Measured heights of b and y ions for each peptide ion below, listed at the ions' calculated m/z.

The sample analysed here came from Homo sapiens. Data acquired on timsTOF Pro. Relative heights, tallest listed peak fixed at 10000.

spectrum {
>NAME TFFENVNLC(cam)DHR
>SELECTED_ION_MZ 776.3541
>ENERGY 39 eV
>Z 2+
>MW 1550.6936
249.123 (6245) [b2]; 312.178 (10000) [y2];
396.192 (5557) [b3]; 427.205 (2646) [y3];
525.234 (2964) [b4]; 587.235 (6030) [y4];
639.277 (3704) [b5]; 700.320 (3228) [y5];
738.346 (5659) [b6]; 814.362 (3862) [y6];
913.431 (6294) [y7]; 965.473 (2010) [b8];
1027.474 (6509) [y8]; 1156.516 (2487) [y9];
1303.585 (3228) [y10]; 1450.653 (529) [y11]
}

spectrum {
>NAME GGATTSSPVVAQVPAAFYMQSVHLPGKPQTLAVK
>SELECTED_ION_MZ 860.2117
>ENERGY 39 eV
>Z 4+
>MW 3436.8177
287.135 (6094) [b4]; 317.218 (6284) [y3];
388.183 (7046) [b5]; 430.302 (8379) [y4];
471.293 (3142) [y9++]; 475.215 (8950) [b6];
519.819 (5049) [y10++]; 531.350 (3809) [y5];
562.247 (1047) [b7]; 644.890 (5903) [y12++];
659.299 (1238) [b8]; 737.941 (9331) [y14++];
756.461 (5049) [y7]; 758.368 (2380) [b9];
857.436 (4951) [b10]; 867.490 (4666) [y16++];
884.556 (1238) [y8]; 928.473 (5620) [b11];
941.578 (4856) [y9]; 949.022 (2000) [y17++];
1022.556 (2856) [y18++]; 1038.631 (5142) [y10];
1056.532 (2285) [b12]; 1058.075 (6665) [y19++];
1093.593 (6284) [y20++]; 1142.120 (10000) [y21++];
1151.715 (3809) [y11]; 1155.600 (1047) [b13];
1191.654 (3047) [y22++]; 1200.604 (4094) [b24++];
1252.653 (3333) [b14]; 1288.774 (952) [y12];
1291.202 (4570) [y24++]; 1340.736 (4094) [y25++]
}

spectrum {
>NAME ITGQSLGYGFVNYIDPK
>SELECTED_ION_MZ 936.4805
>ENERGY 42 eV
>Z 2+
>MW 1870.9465
244.166 (10000) [y2]; 400.219 (4644) [b4];
472.277 (5952) [y4]; 487.251 (7144) [b5];
600.335 (8452) [b6]; 749.383 (6431) [y6];
820.420 (6069) [b8]; 848.451 (1786) [y7];
995.520 (6069) [y8]; 1052.541 (2620) [y9];
1272.626 (5835) [y11]
}

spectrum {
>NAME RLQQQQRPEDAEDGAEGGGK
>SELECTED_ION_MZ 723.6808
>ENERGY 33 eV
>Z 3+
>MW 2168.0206
204.134 (10000) [y2]; 261.156 (5322) [y3];
318.177 (9268) [y4]; 447.220 (5869) [y5];
469.768 (6606) [b7++]; 526.310 (4404) [b4];
575.278 (4771) [y7]; 582.815 (8716) [b9++];
640.329 (7983) [b10++]; 654.368 (3027) [b5];
675.847 (5415) [b11++]; 690.305 (5415) [y8];
740.369 (3945) [b12++]; 758.337 (5781) [y15++];
797.882 (3579) [b13++]; 861.911 (6328) [b15++];
890.385 (5596) [y10]; 926.433 (3945) [b16++];
954.943 (7339) [b17++]; 983.454 (7246) [b18++];
1006.967 (6055) [y19++]; 1011.965 (6421) [b19++];
1231.507 (2111) [y13]
}

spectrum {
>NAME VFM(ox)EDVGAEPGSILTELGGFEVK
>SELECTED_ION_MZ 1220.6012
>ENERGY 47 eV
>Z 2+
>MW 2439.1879
247.144 (1096) [b2]; 375.224 (2852) [y3];
394.180 (3333) [b3]; 522.292 (2544) [y4];
523.222 (2456) [b4]; 579.314 (2062) [y5];
636.335 (2018) [y6]; 638.249 (10000) [b5];
737.317 (3464) [b6]; 749.419 (1974) [y7];
794.339 (2588) [b7]; 865.376 (5088) [b8];
979.509 (965) [y9]; 994.419 (4385) [b9];
1091.471 (1492) [b10]; 1092.594 (1053) [y10];
1148.493 (1666) [b11]; 1205.678 (1140) [y11];
1235.525 (1448) [b12]; 1292.710 (570) [y12];
1446.784 (1886) [y14]; 1575.826 (1184) [y15];
1646.864 (482) [y16]; 1703.885 (1360) [y17]
}

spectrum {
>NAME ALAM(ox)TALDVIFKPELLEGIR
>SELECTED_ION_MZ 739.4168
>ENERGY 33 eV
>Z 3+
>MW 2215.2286
256.166 (6821) [b3]; 345.224 (6470) [y3];
575.286 (8589) [b6]; 587.351 (2588) [y5];
601.351 (10000) [y10++]; 707.427 (5176) [y12++];
764.940 (6470) [y13++]; 821.482 (9766) [y14++];
829.478 (1177) [y7]; 857.001 (8237) [y15++];
902.465 (4236) [b9]; 907.525 (7295) [y16++];
926.531 (5410) [y8]; 981.042 (7646) [y17++];
1015.549 (3999) [b10]; 1016.561 (8823) [y18++];
1054.625 (2825) [y9]; 1413.846 (3176) [y12]
}

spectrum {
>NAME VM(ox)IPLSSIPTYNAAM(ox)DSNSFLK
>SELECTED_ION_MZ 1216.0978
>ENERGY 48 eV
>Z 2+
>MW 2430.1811
247.111 (7764) [b2]; 360.195 (6577) [b3];
457.248 (1448) [b4]; 494.297 (2896) [y4];
570.332 (10000) [b5]; 657.364 (1710) [b6];
744.396 (5132) [b7]; 857.480 (4868) [b8];
957.435 (7632) [y8]; 1028.472 (5264) [y9];
1218.644 (1578) [b11]; 1574.716 (5264) [y14]
}

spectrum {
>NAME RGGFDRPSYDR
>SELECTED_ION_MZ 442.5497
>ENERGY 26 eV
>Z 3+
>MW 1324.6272
214.130 (331) [b2]; 271.151 (1755) [b3];
319.151 (2185) [y5++]; 345.178 (2185) [b6++];
393.704 (397) [b7++]; 397.201 (3809) [y6++];
418.220 (2781) [b4]; 437.220 (2815) [b8++];
453.209 (1126) [y3]; 518.752 (3113) [b9++];
528.249 (2549) [y8++]; 533.247 (1821) [b5];
540.241 (2615) [y4]; 576.265 (3542) [b10++];
585.270 (2847) [y10++]; 637.294 (10000) [y5];
689.348 (1722) [b6]; 786.401 (1458) [b7];
873.433 (1357) [b8]
}